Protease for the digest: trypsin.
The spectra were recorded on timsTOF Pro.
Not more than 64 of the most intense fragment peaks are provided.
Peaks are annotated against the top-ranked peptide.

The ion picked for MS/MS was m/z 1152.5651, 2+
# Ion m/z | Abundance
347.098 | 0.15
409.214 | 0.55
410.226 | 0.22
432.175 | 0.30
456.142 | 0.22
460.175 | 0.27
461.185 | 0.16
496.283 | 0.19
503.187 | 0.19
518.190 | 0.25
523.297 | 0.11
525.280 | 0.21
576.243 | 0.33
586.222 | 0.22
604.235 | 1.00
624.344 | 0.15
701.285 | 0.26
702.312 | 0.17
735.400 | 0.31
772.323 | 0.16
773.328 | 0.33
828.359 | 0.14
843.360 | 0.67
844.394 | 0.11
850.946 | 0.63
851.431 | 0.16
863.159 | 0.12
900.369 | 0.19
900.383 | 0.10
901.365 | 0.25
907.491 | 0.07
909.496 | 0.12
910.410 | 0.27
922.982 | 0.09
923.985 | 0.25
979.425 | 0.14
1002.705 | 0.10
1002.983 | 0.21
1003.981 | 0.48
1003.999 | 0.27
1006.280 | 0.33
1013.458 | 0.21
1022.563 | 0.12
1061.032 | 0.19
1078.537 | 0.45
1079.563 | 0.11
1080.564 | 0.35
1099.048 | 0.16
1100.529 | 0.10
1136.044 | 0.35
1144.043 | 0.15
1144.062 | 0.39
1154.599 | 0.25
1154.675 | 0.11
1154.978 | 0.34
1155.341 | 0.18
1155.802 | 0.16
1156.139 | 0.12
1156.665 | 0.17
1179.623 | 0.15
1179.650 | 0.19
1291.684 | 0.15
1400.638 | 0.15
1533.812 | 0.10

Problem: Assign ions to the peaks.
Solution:
m/z 409.214: y3
m/z 460.175: b4
m/z 576.243: a6
m/z 586.222: b6-H2O
m/z 604.235: b6
m/z 701.285: b7
m/z 735.400: y6
m/z 772.323: b8
m/z 843.360: b9
m/z 850.946: y17^2
m/z 900.383: b10
m/z 907.491: y8
m/z 922.982: y19^2
m/z 1002.983: y20^2
m/z 1013.458: b11
m/z 1078.537: y10
m/z 1144.062: p-NH3^2
m/z 1291.684: y12

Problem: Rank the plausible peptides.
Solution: DAIC[+57.0215]GSPAAGLNVGNATNVIFSR
Match confidence: 99%

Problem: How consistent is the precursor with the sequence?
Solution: Using the theoretical m/z of 1152.5737, one obtains an error of -7.5 ppm.